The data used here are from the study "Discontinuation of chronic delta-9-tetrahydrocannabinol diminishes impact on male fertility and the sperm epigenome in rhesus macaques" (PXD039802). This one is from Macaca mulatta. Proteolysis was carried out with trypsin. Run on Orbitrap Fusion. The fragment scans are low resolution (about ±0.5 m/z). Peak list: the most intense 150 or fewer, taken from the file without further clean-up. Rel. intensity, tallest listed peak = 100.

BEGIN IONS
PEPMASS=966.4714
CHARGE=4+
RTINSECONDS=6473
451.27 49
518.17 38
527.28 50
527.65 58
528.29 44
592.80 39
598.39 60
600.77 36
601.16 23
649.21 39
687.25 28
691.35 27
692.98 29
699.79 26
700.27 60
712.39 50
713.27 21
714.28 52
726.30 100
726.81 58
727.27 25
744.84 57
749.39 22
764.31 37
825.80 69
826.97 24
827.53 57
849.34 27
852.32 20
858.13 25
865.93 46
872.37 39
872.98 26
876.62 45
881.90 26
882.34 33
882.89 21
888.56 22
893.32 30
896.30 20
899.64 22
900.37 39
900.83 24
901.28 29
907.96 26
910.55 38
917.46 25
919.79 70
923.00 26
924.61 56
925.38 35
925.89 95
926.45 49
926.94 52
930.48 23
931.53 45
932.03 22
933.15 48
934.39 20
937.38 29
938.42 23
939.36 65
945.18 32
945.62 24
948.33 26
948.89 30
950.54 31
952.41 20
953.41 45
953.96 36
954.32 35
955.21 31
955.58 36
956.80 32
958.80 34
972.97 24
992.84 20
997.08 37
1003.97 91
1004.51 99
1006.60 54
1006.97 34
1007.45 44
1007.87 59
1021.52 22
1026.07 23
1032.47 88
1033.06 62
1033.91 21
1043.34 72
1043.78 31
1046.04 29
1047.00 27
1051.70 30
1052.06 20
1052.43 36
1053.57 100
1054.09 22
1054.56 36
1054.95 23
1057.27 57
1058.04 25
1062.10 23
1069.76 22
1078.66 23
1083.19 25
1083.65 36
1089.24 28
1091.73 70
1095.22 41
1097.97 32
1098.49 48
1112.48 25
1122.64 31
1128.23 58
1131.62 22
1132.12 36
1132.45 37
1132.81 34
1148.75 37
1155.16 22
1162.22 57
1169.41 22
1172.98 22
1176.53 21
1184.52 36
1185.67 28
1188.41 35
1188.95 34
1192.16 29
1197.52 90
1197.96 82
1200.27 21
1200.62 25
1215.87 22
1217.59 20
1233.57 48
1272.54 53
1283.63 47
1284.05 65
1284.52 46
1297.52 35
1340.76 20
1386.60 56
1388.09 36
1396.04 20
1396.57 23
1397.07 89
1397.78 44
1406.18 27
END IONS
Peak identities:
y1: 451.27
y2: 598.39
y3: 712.39
y3 13C: 713.27
b3: 714.28
b4: 827.53
b15^2+: 900.37
b5-H2O: 937.38
b5: 955.58
y15^2+: 1003.97
b18^2+: 1006.97
y16^2+: 1032.47
y6: 1053.57
y17^2+: 1083.19
y19^2+: 1169.41
b8: 1184.52
b8 13C: 1185.67
y20^2+: 1197.52
y7: 1200.62
y22^2+: 1283.63
b9: 1297.52
y24^2+: 1397.78
Suggested sequence: (tmtpro)-DFM(ox)IQGGDITAGDGTGGVSIYGETFPDENFK(tmtpro) [99%]
Mods: a TMTpro tag on the N-terminus, oxidation on M3 and a TMTpro tag on K31; Formula: C158[13C]14H258N36[15N]4O58S; Precursor mass error: +0.6 ppm; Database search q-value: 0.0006; Order taken from the database: D1-M3, T10-A11, D13-G14, G17-V18, S19-T24, P26-E28